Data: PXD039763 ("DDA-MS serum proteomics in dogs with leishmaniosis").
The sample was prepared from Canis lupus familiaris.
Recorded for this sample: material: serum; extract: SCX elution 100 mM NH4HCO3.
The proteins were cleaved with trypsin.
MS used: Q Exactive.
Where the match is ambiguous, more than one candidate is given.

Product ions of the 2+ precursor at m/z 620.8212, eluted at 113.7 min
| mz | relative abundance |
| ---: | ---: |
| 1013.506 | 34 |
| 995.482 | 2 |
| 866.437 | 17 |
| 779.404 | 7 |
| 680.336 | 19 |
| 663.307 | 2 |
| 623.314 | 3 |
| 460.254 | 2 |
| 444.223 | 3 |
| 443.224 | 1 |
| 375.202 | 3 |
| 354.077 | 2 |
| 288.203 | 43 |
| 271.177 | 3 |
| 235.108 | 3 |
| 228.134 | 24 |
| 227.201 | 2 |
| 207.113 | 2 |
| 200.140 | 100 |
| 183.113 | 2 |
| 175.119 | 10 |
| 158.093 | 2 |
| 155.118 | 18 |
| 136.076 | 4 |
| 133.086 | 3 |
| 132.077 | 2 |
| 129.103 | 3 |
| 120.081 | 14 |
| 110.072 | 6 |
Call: [Carbamidomethyl]-GIFSVGYGDLR (prob. 0.70)
Measured neutral mass: 1239.628 Da
Identified fragments:
  120.081 F immonium
  136.076 Y immonium
  158.093 y1-NH3
  175.119 y1
  200.140 a2
  207.113 internal FS-CO
  228.134 b2
  235.108 internal FS
  271.177 y2-NH3
  288.203 y2
  375.202 b3
  443.224 y4-NH3
  444.223 b4-H2O
  460.254 y4
  623.314 y5
  663.307 y6-NH3
  680.336 y6
  779.404 y7
  866.437 y8
  1013.506 y9